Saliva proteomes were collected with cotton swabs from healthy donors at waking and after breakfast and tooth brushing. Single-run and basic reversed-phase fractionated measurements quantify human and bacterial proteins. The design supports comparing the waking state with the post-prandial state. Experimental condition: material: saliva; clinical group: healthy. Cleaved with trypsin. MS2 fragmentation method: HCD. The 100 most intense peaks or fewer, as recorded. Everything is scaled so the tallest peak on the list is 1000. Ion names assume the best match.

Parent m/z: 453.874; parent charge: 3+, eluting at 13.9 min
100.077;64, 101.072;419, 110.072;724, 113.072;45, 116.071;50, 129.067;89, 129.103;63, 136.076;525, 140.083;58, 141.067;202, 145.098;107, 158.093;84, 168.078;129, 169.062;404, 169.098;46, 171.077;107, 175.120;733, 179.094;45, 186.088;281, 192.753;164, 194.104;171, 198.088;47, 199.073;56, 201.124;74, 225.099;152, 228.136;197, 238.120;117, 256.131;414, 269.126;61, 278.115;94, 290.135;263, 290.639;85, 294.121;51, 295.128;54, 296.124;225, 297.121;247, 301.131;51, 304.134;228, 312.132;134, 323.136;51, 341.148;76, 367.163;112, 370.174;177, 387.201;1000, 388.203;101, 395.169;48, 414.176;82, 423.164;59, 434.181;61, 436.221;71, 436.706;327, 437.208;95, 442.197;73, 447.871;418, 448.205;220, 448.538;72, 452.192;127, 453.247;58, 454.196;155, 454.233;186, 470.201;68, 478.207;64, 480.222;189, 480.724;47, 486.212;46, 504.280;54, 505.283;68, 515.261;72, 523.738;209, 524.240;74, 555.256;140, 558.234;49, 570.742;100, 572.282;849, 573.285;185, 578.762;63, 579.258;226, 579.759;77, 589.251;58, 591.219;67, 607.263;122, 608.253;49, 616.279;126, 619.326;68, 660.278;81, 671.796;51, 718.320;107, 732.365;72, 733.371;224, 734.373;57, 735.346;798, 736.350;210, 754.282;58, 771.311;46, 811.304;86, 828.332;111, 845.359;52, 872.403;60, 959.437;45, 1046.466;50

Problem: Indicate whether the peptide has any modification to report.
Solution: Negative.

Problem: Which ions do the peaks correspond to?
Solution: y1 +R 175.12 | y3 +PD 387.20 | y3^2 194.10 | y4 +Q 515.26 | y5 +G 572.28 | y6 +Y 735.35 | y7 +H 872.40 | y7^2 436.71 | y8 +S 959.44 | y8^2 480.22 | y9 +S 1046.47 | y9^2 523.74 | y11^2 +GQ 616.28 | b2 +QG 186.09 | b8 845.36 | y3-NH3 370.17 | y5-NH3 555.26 | y6-NH3 718.32 | y10-H2O^2 578.76 | y10-NH3^2 579.26 | b2-H2O 168.08 | b2-NH3 169.06 | b3-NH3 297.12 | b5-H2O 470.20 | b6-H2O 607.26 | b6-H2O^2 304.13 | b7-NH3 771.31 | b8-NH3 828.33 | b8-H2O^2 414.18 | b9-H2O^2 478.21 | a1 101.07 | a2 158.09 | parent-H2O^3 447.87 | internal SH 225.10 | internal SSH-H2O 294.12 | internal HY 301.13 | internal SSH 312.13 | internal QPD 341.15 | internal HYGQ 486.21 | immonium H 110.07 | immonium Y 136.08 | y3 M+1 388.20 | y7^2 M+1 437.21 | parent-H2O^3 M+1 448.21 | parent-H2O^3 M+2 448.54 | y8^2 M+1 480.72 | y9^2 M+1 524.24 | y5 M+1 573.29 | y10-NH3^2 M+1 579.76 | y6 M+1 736.35

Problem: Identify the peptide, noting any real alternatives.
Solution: QGQSSHYGQPDR (high)

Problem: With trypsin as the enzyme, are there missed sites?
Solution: None.

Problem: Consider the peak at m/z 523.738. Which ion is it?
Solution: At m/z 523.738 the ion is y9^2, which denotes the last 9 residues (SSHYGQPDR), charge 2+.

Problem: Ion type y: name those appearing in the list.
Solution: y1, y3, y4, y5, y6, y7, y8, y9 and y11.

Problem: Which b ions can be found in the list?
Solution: b2 and b8.